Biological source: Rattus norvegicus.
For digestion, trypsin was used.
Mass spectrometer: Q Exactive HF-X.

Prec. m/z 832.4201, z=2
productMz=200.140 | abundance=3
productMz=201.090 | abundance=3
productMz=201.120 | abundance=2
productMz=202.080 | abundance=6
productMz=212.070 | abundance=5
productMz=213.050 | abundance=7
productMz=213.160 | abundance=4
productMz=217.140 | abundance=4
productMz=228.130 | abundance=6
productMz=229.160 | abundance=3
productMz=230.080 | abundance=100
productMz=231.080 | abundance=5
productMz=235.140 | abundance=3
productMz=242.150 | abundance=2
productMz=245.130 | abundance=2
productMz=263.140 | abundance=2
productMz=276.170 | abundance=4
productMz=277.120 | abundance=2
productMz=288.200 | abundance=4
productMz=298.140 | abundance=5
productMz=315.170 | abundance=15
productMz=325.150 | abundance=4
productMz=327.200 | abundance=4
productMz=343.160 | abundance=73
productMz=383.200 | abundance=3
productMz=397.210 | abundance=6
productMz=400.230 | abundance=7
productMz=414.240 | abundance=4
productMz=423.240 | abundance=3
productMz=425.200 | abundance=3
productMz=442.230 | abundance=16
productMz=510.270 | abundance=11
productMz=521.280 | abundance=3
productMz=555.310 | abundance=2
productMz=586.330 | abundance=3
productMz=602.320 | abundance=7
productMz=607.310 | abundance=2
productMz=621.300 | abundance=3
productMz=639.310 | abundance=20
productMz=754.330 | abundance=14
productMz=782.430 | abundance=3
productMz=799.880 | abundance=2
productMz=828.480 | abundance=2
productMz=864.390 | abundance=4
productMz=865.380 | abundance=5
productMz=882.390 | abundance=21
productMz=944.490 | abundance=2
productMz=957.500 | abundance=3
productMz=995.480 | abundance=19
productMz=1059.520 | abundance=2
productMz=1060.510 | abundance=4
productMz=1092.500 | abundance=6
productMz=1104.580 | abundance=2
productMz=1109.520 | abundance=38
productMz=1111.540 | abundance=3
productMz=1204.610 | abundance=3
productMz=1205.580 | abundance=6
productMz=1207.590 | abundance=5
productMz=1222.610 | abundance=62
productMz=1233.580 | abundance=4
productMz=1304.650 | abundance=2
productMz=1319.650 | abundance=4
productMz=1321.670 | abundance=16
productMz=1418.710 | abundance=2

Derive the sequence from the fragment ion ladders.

Precursor m/z 832.4201 at 2+ works out to 1662.826 Da neutral mass.

Beginning at water plus a proton (19.018), read the y ions from the C-terminus:
y2 276.170: +257.152 = maybe E + K, or R + T; order not shown
y3 423.240: +147.070 = F
y4 510.270: +87.030 = S
y5 639.310: +129.040 = E
y6 754.330: +115.020 = D
y7 882.390: +128.060 = Q
y8 995.480: +113.090 = L/I
y9 1109.520: +114.040 = N
y10 1222.610: +113.090 = L/I
y11 1321.670: +99.060 = V
Last y ion to whole peptide (MH+): 342.16 = maybe R + W; order not shown

Series: b; read from: N-terminus; start: a proton (1.007):
b2 230.080: +229.073 = maybe D + N; order not shown
b3 343.160: +113.080 = L/I
b4 442.230: +99.070 = V
b5 555.310: +113.080 = L/I
b7 782.430: +227.120 = maybe A + R, or L/I + N, or Q + V; order not shown

Result: [229.073 Da]LVLNLQDESF[257.152 Da], incomplete where a mass is shown. Read L as L or I.

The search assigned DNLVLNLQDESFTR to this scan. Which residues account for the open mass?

DN accounts for the 229.073 gap (calc. 229.070).
TR accounts for the 257.152 gap (calc. 257.149).
Total: 1662.821 Da calculated, 1662.826 Da from the precursor.

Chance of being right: 99%
Assigned peaks: 230.080 -> b2; 343.160 -> b3; 1222.610 -> y10; 1109.520 -> y9; 882.390 -> y7; 639.310 -> y5; 995.480 -> y8; 1321.670 -> y11; 442.230 -> b4; 315.170 -> a3; 754.330 -> y6; 510.270 -> y4; 213.050 -> b2-NH3; 202.080 -> a2; 1092.500 -> y9-NH3; 1205.580 -> y10-NH3; 212.070 -> b2-H2O; 865.380 -> y7-NH3; 213.160 -> int(LV); 325.150 -> b3-H2O; 864.390 -> y7-H2O; 327.200 -> int(NLV); 276.170 -> y2; 425.200 -> b4-NH3; 782.430 -> b7; 1204.610 -> y10-H2O; 621.300 -> y5-H2O; 423.240 -> y3; 242.150 -> int(LQ); 1304.650 -> y11-NH3; 555.310 -> b5